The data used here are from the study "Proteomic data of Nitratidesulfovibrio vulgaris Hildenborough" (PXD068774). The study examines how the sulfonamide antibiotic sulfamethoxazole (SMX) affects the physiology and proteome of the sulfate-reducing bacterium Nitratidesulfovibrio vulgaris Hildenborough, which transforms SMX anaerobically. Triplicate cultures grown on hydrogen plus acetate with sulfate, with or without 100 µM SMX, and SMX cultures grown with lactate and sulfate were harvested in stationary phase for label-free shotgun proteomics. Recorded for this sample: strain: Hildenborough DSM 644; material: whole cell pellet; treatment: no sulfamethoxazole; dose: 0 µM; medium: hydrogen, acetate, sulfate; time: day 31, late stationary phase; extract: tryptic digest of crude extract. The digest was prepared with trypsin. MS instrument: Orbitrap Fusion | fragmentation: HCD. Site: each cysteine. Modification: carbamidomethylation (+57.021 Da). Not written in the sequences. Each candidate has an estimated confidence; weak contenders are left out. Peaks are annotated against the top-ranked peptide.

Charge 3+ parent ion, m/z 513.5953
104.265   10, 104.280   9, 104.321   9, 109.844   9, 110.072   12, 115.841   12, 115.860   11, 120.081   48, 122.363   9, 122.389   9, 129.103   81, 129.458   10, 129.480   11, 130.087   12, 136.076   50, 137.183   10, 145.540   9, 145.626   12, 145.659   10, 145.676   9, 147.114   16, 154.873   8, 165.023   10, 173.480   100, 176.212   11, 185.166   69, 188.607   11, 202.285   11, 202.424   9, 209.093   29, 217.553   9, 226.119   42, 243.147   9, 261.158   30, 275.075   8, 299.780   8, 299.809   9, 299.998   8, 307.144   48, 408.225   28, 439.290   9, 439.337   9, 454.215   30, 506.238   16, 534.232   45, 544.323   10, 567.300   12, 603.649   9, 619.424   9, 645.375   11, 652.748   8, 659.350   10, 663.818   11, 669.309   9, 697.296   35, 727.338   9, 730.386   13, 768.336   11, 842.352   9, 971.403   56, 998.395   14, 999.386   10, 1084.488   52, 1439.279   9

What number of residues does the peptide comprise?
12 residues.

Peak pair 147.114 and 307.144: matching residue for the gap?
The separation is 160.030, consistent with cysteine (C) with carbamidomethylation at residue mass 160.031.

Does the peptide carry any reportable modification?
No reportable modification.

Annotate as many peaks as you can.
  147.114 y_1
  307.144 y_2
  454.215 y_3
  567.300 y_4
  727.338 y_5
  842.352 y_6
  971.403 y_7
  1084.488 y_8
  663.818 y_10++
  129.103 y_1-H2O
  130.087 y_1-NH3
  534.232 y_8-NH3++
  185.166 a_2
  120.081 Imm-F

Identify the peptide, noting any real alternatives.
LVNKIEDCIFCK
Confidence: secure, 99%